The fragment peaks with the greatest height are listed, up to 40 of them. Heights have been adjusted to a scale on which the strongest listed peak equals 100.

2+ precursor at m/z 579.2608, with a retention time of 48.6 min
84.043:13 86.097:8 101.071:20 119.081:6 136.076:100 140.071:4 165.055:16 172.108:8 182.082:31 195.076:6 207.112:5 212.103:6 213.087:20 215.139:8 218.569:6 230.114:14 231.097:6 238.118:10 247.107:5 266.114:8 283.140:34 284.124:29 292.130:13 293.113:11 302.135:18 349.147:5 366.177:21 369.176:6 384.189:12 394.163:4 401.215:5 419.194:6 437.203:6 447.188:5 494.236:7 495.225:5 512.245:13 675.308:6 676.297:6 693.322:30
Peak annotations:
ion	m/z
imm. Y	136.076
int PGQ	283.140
y1	182.082
y6	693.322
b3-H2O	284.124
imm. Q	101.071
b2-H2O	213.087
b3	302.135
int QT	230.114
imm. E-H2O	84.043
y2-H2O	292.130
int PGQTQ	512.245
int PGQT	384.189
y2-NH3	293.113
y6-H2O	675.308
y6-NH3	676.297
int QT-H2O	212.103
b2	231.097
b4-H2O	447.188
y3-NH3	394.163
Proposed sequence: ETAYPGQTQY [highly likely]
Formula: C51H72N12O19 | Intensity explained: 72% | Source protein: Protein phosphatase EYA3 (EYA3, Q99504) | Position in protein: 87-96 | Protein's organism: Homo sapiens | Stretches of unproven order: E1-T2, P5-Q9

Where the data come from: organism=Homo sapiens. Sample details: extract: MHC class I immunoprecipitated peptides. The spectra come from peptides that were not subjected to protease digestion. MS used: orbitrap.